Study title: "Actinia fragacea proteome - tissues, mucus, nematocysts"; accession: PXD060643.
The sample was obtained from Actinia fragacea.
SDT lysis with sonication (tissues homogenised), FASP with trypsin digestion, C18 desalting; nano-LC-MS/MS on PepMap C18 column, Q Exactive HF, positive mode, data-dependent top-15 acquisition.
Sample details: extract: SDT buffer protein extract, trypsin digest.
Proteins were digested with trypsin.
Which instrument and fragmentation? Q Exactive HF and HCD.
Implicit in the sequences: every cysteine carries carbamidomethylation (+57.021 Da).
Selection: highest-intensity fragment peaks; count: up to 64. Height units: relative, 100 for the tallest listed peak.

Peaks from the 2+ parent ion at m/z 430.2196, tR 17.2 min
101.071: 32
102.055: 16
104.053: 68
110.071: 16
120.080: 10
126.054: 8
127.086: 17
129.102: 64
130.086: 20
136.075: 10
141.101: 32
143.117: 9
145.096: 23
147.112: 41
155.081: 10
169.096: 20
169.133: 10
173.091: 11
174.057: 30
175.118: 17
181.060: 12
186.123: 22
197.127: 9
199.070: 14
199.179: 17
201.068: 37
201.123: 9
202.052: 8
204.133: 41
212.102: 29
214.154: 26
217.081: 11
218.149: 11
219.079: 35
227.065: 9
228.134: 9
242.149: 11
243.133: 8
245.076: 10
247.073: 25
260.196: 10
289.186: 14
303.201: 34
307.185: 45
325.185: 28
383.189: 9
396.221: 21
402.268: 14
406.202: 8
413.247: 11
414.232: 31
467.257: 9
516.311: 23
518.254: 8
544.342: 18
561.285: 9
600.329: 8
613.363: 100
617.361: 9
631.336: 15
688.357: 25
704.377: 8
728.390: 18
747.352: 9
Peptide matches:
#1 MDPNLAAK: secure
Monoisotopic mass: 858.4269 Da; Matched intensity: 42%; Backbone bonds with an ion: 7 of 7; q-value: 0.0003; Protein: GTP-binding nuclear protein (LOC116289667, A0A6P8HA70); Residues: 192-199; Peptide ends: one end was not made by the enzyme
Labelled peaks: 613.363 is y6+, 104.053 is imm M, 129.102 is y1-H2O+, 307.185 is y6++, 147.112 is y1+, 219.079 is a2+, 325.185 is internal PNL, 247.073 is b2+, 516.311 is y5+, 396.221 is internal PNLA, 130.086 is y1-NH3+, 728.390 is y7+, 289.186 is y3+, 402.268 is y4+, 218.149 is y2+, 201.123 is y2-NH3+, 467.257 is internal PNLAA